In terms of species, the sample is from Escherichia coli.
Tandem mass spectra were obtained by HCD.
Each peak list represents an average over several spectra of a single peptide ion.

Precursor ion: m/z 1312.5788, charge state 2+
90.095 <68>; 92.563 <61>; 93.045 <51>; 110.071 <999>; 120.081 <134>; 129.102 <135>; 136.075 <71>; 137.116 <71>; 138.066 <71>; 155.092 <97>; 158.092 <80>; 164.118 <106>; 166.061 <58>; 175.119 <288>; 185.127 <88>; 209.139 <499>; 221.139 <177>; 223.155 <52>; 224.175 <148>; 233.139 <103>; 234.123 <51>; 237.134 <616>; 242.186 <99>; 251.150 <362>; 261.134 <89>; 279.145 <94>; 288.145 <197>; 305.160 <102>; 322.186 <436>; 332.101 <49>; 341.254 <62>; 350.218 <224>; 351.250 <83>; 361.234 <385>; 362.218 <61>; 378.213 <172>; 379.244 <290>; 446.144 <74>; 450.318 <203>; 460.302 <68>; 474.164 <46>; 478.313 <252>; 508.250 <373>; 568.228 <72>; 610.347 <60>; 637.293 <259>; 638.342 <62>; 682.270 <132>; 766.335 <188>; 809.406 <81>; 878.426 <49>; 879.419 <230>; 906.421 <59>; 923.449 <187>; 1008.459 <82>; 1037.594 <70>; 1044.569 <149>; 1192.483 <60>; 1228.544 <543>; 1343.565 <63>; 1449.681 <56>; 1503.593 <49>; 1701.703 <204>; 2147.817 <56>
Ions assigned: imm H (110.071), imm F (120.081), imm Y (136.075), y1-NH3 (158.092), y1 (175.119), internal HV-CO (209.139), internal LH-CO (223.155), b2-H2O (224.175), internal HV (237.134), b2 (242.186), internal LH (251.150), y2-NH3 (305.160), y2 (322.186), internal C[Carbamidomethyl]GN (332.101), internal LHV (350.218), a3 (351.250), b3-H2O (361.234), b3-NH3 (362.218), b3 (379.244), internal C[Carbamidomethyl]GNN (446.144), a4 (450.318), b4-H2O (460.302), internal PTC[Carbamidomethyl]D (474.164), b4 (478.313), y4 (508.250), a5 (610.347), y5 (637.293), b5 (638.342), y6 (766.335), b7 (809.406), y7 (879.419), b8-NH3 (906.421), b8 (923.449), y8 (1008.459), y10 (1228.544), y11 (1343.565), y12 (1503.593), y14 (1701.703)
Putative peptide: KLHVC[Carbamidomethyl]GNNPTC[Carbamidomethyl]DGYEIEEGEFR (confidence 99%)
PTMs: carbamidomethylation on C5 and carbamidomethylation on C11; Theoretical neutral mass: 2623.1431 Da; Bond coverage: 16 of 21; From protein: DNA topoisomerase 1 (topA, P06612); Protein positions: 679-700; Protein's organism: Escherichia coli; Residues the ladder does not order: K1-L2, G6-N7, P9-T10, G13-Y14, G19-E20